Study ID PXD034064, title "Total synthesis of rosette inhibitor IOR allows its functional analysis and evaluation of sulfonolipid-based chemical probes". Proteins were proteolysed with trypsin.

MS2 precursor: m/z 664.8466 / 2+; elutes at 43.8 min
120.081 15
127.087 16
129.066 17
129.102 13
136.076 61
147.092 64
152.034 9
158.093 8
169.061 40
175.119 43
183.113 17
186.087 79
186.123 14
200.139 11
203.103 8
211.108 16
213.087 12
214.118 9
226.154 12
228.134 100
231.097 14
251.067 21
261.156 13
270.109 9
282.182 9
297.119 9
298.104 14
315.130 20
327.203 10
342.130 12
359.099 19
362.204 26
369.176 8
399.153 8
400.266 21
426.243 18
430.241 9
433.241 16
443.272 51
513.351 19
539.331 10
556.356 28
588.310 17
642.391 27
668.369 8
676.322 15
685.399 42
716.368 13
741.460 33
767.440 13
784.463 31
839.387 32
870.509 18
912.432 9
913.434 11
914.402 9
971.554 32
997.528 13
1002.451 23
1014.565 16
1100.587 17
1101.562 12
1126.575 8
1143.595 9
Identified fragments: y1 = 175.12 | y3 = 443.27 | y4 = 556.36 | y5 = 685.40 | y6 = 784.46 | y8 = 1014.57 | y9 = 1143.60 | b2 = 186.09 | b3 = 315.13 | y3-NH3 = 426.24 | y4-NH3 = 539.33 | y5-NH3 = 668.37 | y6-NH3 = 767.44 | y8-NH3 = 997.53 | y9-NH3 = 1126.58 | b2-NH3 = 169.06 | b3-H2O = 297.12 | b3-NH3 = 298.10 | b4-NH3 = 399.15 | a2 = 158.09
Best hit: GQETEVELPK(carb)R
How sure: fairly high
Close rivals: n/a
Calculated monoisotopic mass: 1327.6732 Da
Precursor error: +4.1 ppm
Explained intensity: 35%
From protein: Transcription termination factor Rho (rho, A0A918PT80)